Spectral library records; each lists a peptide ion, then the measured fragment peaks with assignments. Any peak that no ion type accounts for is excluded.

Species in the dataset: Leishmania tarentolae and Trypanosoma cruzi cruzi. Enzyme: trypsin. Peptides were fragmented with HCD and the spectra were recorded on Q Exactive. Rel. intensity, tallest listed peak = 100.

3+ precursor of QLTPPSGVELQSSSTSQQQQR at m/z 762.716
175.072 = 7.0 (int. SS); 175.119 = 42.2 (y1); 197.129 = 22.5 (int. LT-H2O); 198.087 = 10.2 (int. QS-H2O); 214.155 = 48.4 (a2)
215.139 = 14.2 (int. LT); 216.098 = 11.5 (int. QS); 224.139 = 9.8 (b2-H2O); 225.124 = 35.1 (b2-NH3); 242.150 = 91.4 (b2)
282.144 = 8.7 (int. PPS); 303.178 = 35.7 (y2); 325.187 = 21.4 (b3-H2O); 326.170 = 24.7 (b3-NH3); 343.198 = 58.9 (b3)
431.237 = 41.6 (y3); 438.237 = 23.9 (int. PPSGV); 559.296 = 48.1 (y4); 567.278 = 57.2 (int. PPSGVE); 663.341 = 15.0 (b7-H2O)
670.328 = 12.1 (y5-NH3); 681.359 = 27.7 (b7); 687.359 = 26.1 (y5); 757.359 = 7.0 (y6-NH3); 774.386 = 80.2 (y6)
780.430 = 28.9 (b8); 875.432 = 57.6 (y7); 891.460 = 32.4 (b9-H2O); 909.465 = 51.7 (b9); 962.467 = 62.1 (y8)
1004.545 = 10.9 (b10-H2O); 1022.552 = 11.3 (b10); 1049.496 = 68.4 (y9); 1118.514 = 8.3 (y10-H2O); 1119.520 = 9.4 (y10-H2O+i)
1136.530 = 100.0 (y10); 1150.616 = 11.3 (b11); 1247.552 = 9.5 (y11-NH3); 1264.591 = 24.3 (y11)
Certainty: confident

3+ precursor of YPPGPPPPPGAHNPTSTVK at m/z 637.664
136.076 = 96.4 (immonium Y); 147.113 = 18.8 (y1); 155.082 = 54.8 (int. PG); 167.118 = 8.6 (int. PP-CO); 195.113 = 16.8 (int. PP)
233.128 = 100.0 (a2); 246.182 = 6.5 (y2); 252.110 = 3.5 (int. HN); 252.134 = 33.7 (int. PPG); 261.123 = 49.1 (b2)
347.230 = 3.6 (y3); 349.187 = 37.4 (int. PPGP); 358.176 = 3.8 (b3); 387.202 = 6.9 (a4); 415.198 = 8.5 (b4)
434.260 = 4.2 (y4); 442.235 = 5.2 (y8^2); 446.239 = 9.1 (int. PPGPP); 512.250 = 6.6 (b5); 550.957 = 3.7 (y17^3)
554.793 = 3.3 (y11^2); 583.310 = 17.1 (y18^3); 583.644 = 21.0 (y18^3+i); 603.318 = 15.8 (y12^2); 609.301 = 6.3 (b6)
632.363 = 30.9 (y6); 651.844 = 21.3 (y13^2); 700.370 = 34.9 (y14^2); 746.405 = 14.6 (y7); 748.896 = 29.6 (y15^2)
777.411 = 5.5 (y16^2); 825.934 = 15.0 (y17^2); 865.451 = 11.1 (y8-H2O); 883.465 = 5.1 (y8); 1011.530 = 6.6 (y10)
1108.571 = 17.5 (y11); 1205.628 = 20.6 (y12); 1302.681 = 35.2 (y13); 1399.734 = 19.5 (y14)
Certainty: confident